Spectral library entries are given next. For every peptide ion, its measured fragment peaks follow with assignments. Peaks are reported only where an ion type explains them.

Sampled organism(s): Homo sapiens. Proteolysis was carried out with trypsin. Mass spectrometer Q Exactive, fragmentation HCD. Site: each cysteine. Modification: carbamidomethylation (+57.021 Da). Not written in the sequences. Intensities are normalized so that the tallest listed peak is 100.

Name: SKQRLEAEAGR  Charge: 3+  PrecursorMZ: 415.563
{101.07, 3} "Imm-Q"
{102.06, 3} "Imm-E"
{112.09, 3} "Imm-R-NH3"
{158.09, 5} "y1-NH3"
{173.09, 2} "internal EA-CO"
{175.12, 14} "y1"
{198.12, 2} "b2-H2O"
{199.11, 2} "b2-NH3"
{201.09, 2} "internal EA"
{215.11, 3} "y2-NH3"
{216.13, 6} "b2"
{232.14, 5} "y2"
{250.65, 3} "b4^2"
{285.17, 3} "y3-H2O"
{286.15, 3} "y3-NH3"
{303.18, 20} "y3"
{371.71, 4} "b6^2"
{386.55, 5} "y10^3"
{407.23, 2} "b7^2"
{409.56, 2} "parent-H2O^3"
{409.89, 3} "parent-NH3^3"
{432.22, 11} "y4"
{451.25, 10} "y8^2"
{503.26, 21} "y5"
{506.27, 18} "y9-H2O^2"
{506.76, 20} "y9-NH3^2"
{515.27, 100} "y9^2"
{527.29, 6} "internal QRLE"
{570.81, 2} "y10-NH3^2"
{579.32, 8} "y10^2"
{614.29, 3} "y6-H2O"
{632.30, 7} "y6"
{727.37, 5} "y7-H2O"
{742.42, 2} "b6"
{745.38, 6} "y7"
Reliability: very strong, 99%

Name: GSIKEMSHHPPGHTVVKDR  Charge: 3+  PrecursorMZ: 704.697
{110.07, 18} "Imm-H"
{175.12, 18} "y1"
{235.12, 3} "internal HP"
{240.13, 5} "b3-H2O"
{242.19, 3} "internal IK"
{275.12, 2} "internal HH"
{362.16, 2} "internal SHH"
{456.26, 2} "y8^2"
{490.24, 12} "internal PPGHT"
{493.20, 2} "internal MSHH"
{495.78, 3} "y9-H2O^2"
{497.27, 3} "b5-H2O"
{504.24, 9} "b9^2"
{504.78, 11} "y9^2"
{515.28, 4} "b5"
{517.31, 3} "y4"
{544.30, 6} "y10-H2O^2"
{552.76, 4} "b10^2"
{553.31, 100} "y10^2"
{612.83, 3} "y11-H2O^2"
{613.32, 2} "y11-NH3^2"
{616.38, 4} "y5"
{618.98, 10} "y16^3"
{621.84, 8} "y11^2"
{646.32, 2} "b6"
{656.68, 4} "y17^3"
{690.36, 3} "y12^2"
{698.33, 3} "b13^2"
{698.69, 13} "parent-H2O^3"
{717.42, 8} "y6"
{733.88, 5} "y13^2"
{799.40, 11} "y14^2"
{842.42, 5} "a8"
{852.40, 6} "b8-H2O"
{854.48, 3} "y7"
{854.92, 5} "y15-H2O^2"
{863.92, 22} "y15^2"
{870.41, 17} "b8"
{911.51, 5} "y8"
{927.97, 14} "y16^2"
{960.47, 2} "b18-H2O^2"
{969.48, 2} "b18^2"
{979.48, 12} "a9"
{989.46, 6} "b9-H2O"
{1007.47, 32} "b9"
{1008.56, 19} "y9"
{1087.61, 3} "y10-H2O"
{1105.61, 53} "y10"
{1242.67, 3} "y11"
Reliability: very strong, 99%

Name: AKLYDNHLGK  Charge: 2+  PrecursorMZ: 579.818
{110.07, 3} "Imm-H"
{129.10, 100} "y1-H2O"
{130.09, 2} "y1-NH3"
{136.08, 2} "Imm-Y"
{147.11, 5} "y1"
{183.11, 4} "b2-NH3"
{186.12, 3} "y2-H2O"
{200.14, 25} "b2"
{204.13, 14} "y2"
{251.15, 2} "internal HL"
{252.11, 3} "internal NH"
{295.21, 9} "b3-H2O"
{296.20, 2} "b3-NH3"
{313.22, 11} "b3"
{317.22, 7} "y3"
{365.19, 2} "internal NHL"
{367.14, 3} "internal DNH"
{421.71, 2} "b7^2"
{454.28, 5} "y4"
{480.22, 2} "internal DNHL"
{480.25, 2} "y8^2"
{530.20, 5} "internal YDNH"
{535.79, 2} "y9-NH3^2"
{544.30, 8} "y9^2"
{551.30, 2} "y5-NH3"
{568.32, 10} "y5"
{571.31, 17} "parent-NH3^2"
{591.31, 2} "b5"
{666.32, 2} "y6-NH3"
{683.35, 12} "y6"
{828.40, 3} "y7-H2O"
{829.38, 4} "y7-NH3"
{842.41, 5} "b7"
{846.41, 37} "y7"
{941.48, 5} "y8-H2O"
{942.47, 9} "y8-NH3"
{955.50, 4} "b8"
{959.49, 49} "y8"
Reliability: very strong, 99%

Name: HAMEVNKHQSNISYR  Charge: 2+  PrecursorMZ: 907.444
{110.07, 39} "Imm-H"
{175.12, 20} "y1"
{181.11, 25} "a2"
{209.10, 78} "b2"
{243.14, 4} "internal NK"
{261.09, 4} "internal ME"
{322.13, 35} "b3-H2O"
{332.13, 4} "internal AME"
{338.18, 6} "y2"
{340.14, 17} "b3"
{425.21, 19} "y3"
{441.19, 6} "a4"
{451.18, 3} "b4-H2O"
{469.19, 44} "b4"
{538.30, 6} "y4"
{540.26, 12} "a5"
{568.25, 35} "b5"
{623.82, 5} "y10^2"
{652.34, 7} "y5"
{654.30, 4} "a6"
{665.27, 4} "b6-NH3"
{673.35, 5} "y11^2"
{682.30, 17} "b6"
{737.87, 7} "y12^2"
{739.37, 31} "y6"
{792.38, 4} "b7-H2O"
{793.37, 5} "b7-NH3"
{794.88, 8} "y13-NH3^2"
{803.39, 44} "y13^2"
{810.39, 28} "b7"
{830.40, 8} "y14-NH3^2"
{838.91, 34} "y14^2"
{849.42, 3} "y7-H2O"
{850.41, 5} "y7-NH3"
{867.43, 45} "y7"
{898.43, 39} "parent-H2O^2"
{898.93, 87} "parent-NH3^2"
{929.44, 21} "b8-H2O"
{987.47, 5} "y8-NH3"
{1004.49, 100} "y8"
{1075.51, 10} "b9"
{1132.58, 26} "y9"
{1229.60, 6} "y10-NH3"
{1246.63, 58} "y10"
{1345.70, 30} "y11"
{1389.67, 4} "b12"
{1457.71, 3} "y12-NH3"
{1474.74, 26} "y12"
{1588.75, 5} "y13-NH3"
{1605.78, 38} "y13"
{1639.76, 3} "b14"
{1676.81, 9} "y14"
Reliability: very strong, 99%